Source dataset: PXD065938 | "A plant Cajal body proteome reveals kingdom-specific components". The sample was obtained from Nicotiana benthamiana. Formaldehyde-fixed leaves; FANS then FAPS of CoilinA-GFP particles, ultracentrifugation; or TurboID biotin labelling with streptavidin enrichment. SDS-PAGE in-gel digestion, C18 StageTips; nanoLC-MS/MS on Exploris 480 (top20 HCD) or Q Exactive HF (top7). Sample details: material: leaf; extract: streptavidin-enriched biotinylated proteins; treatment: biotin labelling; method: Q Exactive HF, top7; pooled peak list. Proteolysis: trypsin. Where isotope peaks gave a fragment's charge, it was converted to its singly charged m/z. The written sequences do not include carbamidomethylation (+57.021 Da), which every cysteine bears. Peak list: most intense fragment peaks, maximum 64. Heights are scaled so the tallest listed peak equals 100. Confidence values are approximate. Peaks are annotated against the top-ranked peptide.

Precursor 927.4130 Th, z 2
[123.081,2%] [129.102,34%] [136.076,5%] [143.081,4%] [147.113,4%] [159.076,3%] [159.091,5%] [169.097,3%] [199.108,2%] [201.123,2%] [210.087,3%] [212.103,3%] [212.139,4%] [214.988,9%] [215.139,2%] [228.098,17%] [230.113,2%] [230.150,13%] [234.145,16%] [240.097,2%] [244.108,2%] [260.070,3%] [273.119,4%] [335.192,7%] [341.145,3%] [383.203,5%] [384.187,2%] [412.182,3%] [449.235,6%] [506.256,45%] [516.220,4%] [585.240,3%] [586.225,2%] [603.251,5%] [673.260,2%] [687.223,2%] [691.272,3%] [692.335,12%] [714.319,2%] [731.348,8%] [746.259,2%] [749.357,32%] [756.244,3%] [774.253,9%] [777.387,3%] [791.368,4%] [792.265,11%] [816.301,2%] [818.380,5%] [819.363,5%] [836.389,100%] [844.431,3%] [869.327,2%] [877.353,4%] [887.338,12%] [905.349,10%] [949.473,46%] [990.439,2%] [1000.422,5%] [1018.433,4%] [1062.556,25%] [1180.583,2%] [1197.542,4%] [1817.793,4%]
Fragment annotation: none made
Best candidate: no peptide assigned
Neutral mass: 1852.811 Da